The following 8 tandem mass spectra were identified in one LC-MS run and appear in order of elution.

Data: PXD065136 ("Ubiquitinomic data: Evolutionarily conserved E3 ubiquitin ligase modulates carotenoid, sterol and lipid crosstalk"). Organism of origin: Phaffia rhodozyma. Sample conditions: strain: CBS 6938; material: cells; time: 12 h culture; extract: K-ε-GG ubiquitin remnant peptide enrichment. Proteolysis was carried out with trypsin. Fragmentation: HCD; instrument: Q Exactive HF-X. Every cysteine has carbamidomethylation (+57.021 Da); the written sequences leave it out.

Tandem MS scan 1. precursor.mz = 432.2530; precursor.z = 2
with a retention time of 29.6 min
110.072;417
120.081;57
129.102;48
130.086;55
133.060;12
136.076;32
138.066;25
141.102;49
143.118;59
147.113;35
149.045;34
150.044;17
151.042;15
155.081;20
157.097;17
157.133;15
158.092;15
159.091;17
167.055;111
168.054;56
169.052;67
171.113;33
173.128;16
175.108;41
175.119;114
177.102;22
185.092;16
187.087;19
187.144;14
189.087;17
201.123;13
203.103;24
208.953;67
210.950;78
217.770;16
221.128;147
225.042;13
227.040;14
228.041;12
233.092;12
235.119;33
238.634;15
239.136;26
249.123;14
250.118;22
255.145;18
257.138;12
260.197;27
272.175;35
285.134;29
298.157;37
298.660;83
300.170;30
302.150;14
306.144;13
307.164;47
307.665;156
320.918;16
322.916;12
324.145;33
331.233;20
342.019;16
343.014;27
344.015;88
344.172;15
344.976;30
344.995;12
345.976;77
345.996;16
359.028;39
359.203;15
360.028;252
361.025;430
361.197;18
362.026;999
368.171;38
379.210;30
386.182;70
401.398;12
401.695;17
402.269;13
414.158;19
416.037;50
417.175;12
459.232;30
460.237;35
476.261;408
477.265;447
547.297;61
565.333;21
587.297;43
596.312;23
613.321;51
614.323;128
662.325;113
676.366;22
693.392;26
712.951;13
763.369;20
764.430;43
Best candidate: VAQYAALK
Match probability: 0.90
Other possibilities: -
Molecular formula: C40H66N10O11 | Peptide ends: one end was not made by the enzyme
Peak assignments: 129.102: y1-18; 130.086: y1-17; 136.076: imm. Y; 143.118: a2; 147.113: y1; 171.113: b2; 260.197: y2; 331.233: y3; 402.269: y4; 565.333: y5; 676.366: y6-17; 693.392: y6; 764.430: y7

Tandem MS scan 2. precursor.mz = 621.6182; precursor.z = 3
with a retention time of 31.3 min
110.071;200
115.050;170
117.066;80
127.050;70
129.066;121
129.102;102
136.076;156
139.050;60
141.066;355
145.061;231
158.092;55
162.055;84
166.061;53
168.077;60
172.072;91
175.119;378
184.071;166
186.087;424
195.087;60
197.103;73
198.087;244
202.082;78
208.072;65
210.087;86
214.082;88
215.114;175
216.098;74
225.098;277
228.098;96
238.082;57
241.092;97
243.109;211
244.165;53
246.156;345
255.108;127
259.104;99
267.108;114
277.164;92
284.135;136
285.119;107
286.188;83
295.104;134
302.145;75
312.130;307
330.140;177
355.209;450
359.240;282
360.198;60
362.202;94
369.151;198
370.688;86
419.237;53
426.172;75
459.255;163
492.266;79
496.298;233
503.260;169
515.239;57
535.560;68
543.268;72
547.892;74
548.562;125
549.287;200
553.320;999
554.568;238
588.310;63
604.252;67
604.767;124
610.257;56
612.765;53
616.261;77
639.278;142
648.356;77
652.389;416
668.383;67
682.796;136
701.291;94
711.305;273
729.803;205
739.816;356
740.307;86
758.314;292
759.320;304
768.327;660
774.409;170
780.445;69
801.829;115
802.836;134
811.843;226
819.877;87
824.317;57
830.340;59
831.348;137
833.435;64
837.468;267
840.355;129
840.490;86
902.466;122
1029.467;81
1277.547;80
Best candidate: SHGSYEYHQSVIDNAR
Match probability: 0.90
Other possibilities: -
Molecular formula: C79H115N25O28 | Peptide ends: one end was not made by the enzyme
Peak assignments: 110.071: imm. H; 136.076: imm. Y; 158.092: y1-17; 175.119: y1; 197.103: a2; 225.098: b2; 246.156: y2; 360.198: y3; 369.151: b4; 588.310: y5; 774.409: y7; 819.877: y14^2; 824.317: b7; 902.466: y8

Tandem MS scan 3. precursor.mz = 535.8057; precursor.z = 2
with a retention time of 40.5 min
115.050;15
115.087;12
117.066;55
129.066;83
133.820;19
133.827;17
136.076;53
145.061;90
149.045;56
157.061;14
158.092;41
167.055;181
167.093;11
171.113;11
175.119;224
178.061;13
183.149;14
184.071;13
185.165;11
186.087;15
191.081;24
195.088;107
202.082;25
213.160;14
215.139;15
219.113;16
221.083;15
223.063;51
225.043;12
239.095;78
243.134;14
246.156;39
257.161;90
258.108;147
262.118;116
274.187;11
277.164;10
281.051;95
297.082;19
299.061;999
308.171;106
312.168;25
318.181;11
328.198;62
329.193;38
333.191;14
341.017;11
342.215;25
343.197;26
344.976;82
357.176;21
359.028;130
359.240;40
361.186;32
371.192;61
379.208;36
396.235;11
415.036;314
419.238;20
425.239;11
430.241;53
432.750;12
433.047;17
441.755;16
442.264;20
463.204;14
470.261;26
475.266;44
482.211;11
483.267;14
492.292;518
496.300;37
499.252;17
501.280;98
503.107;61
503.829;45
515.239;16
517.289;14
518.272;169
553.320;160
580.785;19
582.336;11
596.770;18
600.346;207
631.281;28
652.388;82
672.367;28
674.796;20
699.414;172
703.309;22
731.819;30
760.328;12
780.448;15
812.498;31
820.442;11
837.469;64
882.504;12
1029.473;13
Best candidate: GAEIVVATPGR with an M+1 precursor
Match probability: 0.99
Other possibilities: -
Molecular formula: C46H80N14O15
Peak assignments: 129.066: b2; 158.092: y1-17; 175.119: y1; 258.108: b3; 312.168: y3-17; 329.193: y3; 343.197: a4; 371.192: b4; 430.241: y4; 442.264: a5; 470.261: b5; 483.267: y5-18; 501.280: y5; 582.336: y6-18; 600.346: y6; 699.414: y7; 812.498: y8

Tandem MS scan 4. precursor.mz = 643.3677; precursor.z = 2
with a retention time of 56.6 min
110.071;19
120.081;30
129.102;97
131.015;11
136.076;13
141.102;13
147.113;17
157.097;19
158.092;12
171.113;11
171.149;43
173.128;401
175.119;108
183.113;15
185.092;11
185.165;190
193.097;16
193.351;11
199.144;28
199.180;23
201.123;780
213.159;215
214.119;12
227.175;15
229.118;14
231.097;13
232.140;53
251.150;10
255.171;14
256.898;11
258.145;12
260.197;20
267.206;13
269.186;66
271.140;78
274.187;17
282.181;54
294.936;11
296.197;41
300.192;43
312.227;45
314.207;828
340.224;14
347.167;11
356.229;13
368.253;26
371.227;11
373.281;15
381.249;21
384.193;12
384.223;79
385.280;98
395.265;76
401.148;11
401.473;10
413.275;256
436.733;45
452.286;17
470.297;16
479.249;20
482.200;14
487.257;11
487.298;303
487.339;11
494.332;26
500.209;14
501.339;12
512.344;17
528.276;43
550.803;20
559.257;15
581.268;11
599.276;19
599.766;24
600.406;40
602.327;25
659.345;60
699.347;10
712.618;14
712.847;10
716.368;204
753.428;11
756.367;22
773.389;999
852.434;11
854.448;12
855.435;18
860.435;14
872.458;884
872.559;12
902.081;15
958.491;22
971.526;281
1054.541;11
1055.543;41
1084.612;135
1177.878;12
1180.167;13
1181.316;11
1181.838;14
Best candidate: TVLVVGGGDGGVVR with an M+1 precursor
Match probability: 0.99
Other possibilities: -
Molecular formula: C55H97N17O18
Peak assignments: 129.102: int. VG-28; 157.097: int. VG; 158.092: y1-17; 171.149: int. VV-28; 173.128: a2; 175.119: y1; 183.113: b2-18; 185.165: int. VL-28; 199.144: int. VV; 201.123: b2; 213.159: int. VL; 214.119: int. VGG; 271.140: int. VGGG; 274.187: y2; 296.197: b3-18; 312.227: int. VLV; 314.207: b3; 356.229: y3-17; 385.280: a4; 395.265: b4-18; 413.275: b4; 436.733: y10^2; 487.298: y5; 494.332: b5-18; 512.344: b5; 602.327: y6; 659.345: y7; 699.347: y8-17; 716.368: y8; 756.367: y9-17; 773.389: y9; 854.448: y10-18; 855.435: y10-17; 872.458: y10; 971.526: y11; 1084.612: y12

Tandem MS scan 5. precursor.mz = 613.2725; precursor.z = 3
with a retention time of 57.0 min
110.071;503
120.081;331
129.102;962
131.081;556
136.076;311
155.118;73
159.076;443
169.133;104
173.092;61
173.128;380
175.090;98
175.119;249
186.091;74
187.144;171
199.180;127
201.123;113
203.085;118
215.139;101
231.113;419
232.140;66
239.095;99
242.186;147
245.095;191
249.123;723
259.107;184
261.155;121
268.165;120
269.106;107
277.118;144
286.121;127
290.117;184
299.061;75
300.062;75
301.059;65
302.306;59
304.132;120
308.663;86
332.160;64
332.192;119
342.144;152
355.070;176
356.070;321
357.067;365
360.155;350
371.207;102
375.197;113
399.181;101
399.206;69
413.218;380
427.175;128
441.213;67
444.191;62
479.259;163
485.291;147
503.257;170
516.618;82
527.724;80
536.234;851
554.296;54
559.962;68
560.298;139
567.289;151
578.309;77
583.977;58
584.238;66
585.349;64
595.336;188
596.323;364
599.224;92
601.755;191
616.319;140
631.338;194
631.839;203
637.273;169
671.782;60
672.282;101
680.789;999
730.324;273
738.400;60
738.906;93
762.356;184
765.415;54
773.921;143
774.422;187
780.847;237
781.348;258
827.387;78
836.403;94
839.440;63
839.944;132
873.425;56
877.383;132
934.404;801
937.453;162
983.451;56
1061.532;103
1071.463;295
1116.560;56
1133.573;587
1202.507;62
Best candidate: EFTVSAMHGDMQQAER with an M+1 precursor
Match probability: 0.99
Other possibilities: -
Molecular formula: C75H117N23O27S2
Peak assignments: 110.071: imm. H; 120.081: imm. F; 175.119: y1; 249.123: a2; 259.107: b2-18; 277.118: b2; 290.117: int. SAM; 360.155: b3-18; 375.197: y3; 427.175: int. SAMH; 503.257: y4; 527.724: y9-17^2; 536.234: y9^2; 601.755: y10^2; 637.273: y11^2; 671.782: y12-18^2; 672.282: y12-17^2; 680.789: y12^2; 730.324: y13^2; 762.356: y6; 780.847: y14^2; 781.348: y14^2+i; 877.383: y7; 934.404: y8; 1071.463: y9; 1202.507: y10

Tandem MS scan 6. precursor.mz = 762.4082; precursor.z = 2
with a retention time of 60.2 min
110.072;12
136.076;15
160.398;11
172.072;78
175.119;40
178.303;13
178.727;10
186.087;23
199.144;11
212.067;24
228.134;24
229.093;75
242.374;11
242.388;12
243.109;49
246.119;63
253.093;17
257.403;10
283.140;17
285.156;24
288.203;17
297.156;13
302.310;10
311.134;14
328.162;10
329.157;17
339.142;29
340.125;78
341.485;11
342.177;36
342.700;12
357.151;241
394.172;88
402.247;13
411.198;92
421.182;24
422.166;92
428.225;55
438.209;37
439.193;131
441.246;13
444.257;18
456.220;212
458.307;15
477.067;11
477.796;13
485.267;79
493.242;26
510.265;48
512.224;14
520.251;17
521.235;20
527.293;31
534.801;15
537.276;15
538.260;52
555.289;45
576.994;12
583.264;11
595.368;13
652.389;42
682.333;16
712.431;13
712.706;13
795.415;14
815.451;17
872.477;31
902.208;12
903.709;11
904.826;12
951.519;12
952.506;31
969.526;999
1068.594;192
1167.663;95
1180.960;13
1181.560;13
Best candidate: NGGQVVPGYGHAVLR
Match probability: 0.99
Other possibilities: -
Molecular formula: C67H106N22O19 | Peptide ends: one end was not made by the enzyme
Peak assignments: 110.072: imm. H; 136.076: imm. Y; 172.072: b2; 175.119: y1; 186.087: int. GQ; 199.144: int. VV; 212.067: b3-17; 228.134: int. QV; 229.093: b3; 243.109: int. GGQ; 285.156: int. GQV; 288.203: y2; 329.157: a4; 339.142: b4-18; 340.125: b4-17; 342.177: int. GGQV; 357.151: b4; 428.225: y8-17^2; 438.209: b5-18; 439.193: b5-17; 456.220: b5; 458.307: y4; 485.267: y9^2; 512.224: int. PGYGH; 527.293: a6; 534.801: y10^2; 537.276: b6-18; 538.260: b6-17; 555.289: b6; 583.264: int. PGYGHA; 595.368: y5; 652.389: y6; 815.451: y7; 872.477: y8; 952.506: y9-17; 969.526: y9; 1068.594: y10; 1167.663: y11

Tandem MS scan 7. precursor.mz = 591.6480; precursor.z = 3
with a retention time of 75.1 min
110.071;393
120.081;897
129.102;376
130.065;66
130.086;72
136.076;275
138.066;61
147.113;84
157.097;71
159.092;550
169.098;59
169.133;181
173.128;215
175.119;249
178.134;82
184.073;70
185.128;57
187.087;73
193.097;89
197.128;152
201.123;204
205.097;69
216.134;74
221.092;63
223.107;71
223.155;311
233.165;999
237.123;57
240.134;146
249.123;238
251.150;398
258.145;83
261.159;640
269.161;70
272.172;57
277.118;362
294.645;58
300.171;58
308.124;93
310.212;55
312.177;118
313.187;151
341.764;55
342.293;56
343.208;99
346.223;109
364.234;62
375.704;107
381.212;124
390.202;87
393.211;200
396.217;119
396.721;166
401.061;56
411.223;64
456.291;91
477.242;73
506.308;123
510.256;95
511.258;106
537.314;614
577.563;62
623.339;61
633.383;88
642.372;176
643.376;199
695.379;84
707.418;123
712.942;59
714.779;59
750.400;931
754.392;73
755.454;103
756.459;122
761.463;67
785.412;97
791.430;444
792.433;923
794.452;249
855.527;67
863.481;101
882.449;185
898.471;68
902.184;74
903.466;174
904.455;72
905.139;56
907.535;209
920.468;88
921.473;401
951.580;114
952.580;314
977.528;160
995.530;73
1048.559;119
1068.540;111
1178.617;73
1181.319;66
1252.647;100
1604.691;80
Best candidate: LSGYVGFANLPNQVHR with an M+1 precursor
Match probability: 0.99
Other possibilities: -
Molecular formula: C80H122N24O22
Peak assignments: 110.071: imm. H; 120.081: imm. F; 136.076: imm. Y; 173.128: a2; 175.119: y1; 201.123: b2; 240.134: b3-18; 258.145: b3; 308.124: int. SGY; 312.177: y2; 375.704: y6^2; 750.400: y6; 863.481: y7; 977.528: y8; 1048.559: y9; 1252.647: y11

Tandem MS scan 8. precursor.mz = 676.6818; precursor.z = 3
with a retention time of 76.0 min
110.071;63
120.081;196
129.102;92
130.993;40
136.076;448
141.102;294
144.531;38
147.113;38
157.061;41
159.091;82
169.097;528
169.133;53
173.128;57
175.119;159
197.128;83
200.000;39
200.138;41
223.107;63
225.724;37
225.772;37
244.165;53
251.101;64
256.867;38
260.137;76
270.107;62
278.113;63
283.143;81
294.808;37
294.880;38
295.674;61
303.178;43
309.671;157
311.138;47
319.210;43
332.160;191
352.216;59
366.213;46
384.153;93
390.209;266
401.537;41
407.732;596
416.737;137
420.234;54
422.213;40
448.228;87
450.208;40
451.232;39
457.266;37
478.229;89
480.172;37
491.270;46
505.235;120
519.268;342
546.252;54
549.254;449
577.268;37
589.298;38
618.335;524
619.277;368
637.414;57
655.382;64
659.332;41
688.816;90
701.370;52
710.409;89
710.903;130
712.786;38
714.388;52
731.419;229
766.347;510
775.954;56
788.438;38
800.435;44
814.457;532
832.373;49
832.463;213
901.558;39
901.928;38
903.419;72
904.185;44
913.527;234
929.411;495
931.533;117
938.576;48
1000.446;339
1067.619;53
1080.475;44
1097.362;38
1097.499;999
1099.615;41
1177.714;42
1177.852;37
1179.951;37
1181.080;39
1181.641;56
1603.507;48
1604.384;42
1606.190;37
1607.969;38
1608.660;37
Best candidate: PVNHAVITVPAYFNDSQR
Match probability: 0.99
Other possibilities: -
Molecular formula: C91H138N26O27
Peak assignments: 110.071: imm. H; 120.081: imm. F; 136.076: imm. Y; 141.102: int. PA-28; 169.097: int. PA; 169.133: a2; 175.119: y1; 197.128: b2; 260.137: b5^2; 283.143: int. YF-28; 303.178: y2; 309.671: b6^2; 311.138: int. YF; 332.160: int. PAY; 366.213: b7^2; 390.209: y3; 407.732: b8-18^2; 416.737: b8^2; 420.234: a4; 422.213: int. VNHA; 448.228: b4; 457.266: b9-18^2; 491.270: a5; 505.235: y4; 519.268: b5; 549.254: y9^2; 618.335: b6; 619.277: y5; 714.388: b7-17; 731.419: b7; 766.347: y6; 814.457: b8-18; 832.463: b8; 913.527: b9-18; 929.411: y7; 931.533: b9; 1000.446: y8; 1080.475: y9-17; 1097.499: y9; 1099.615: b11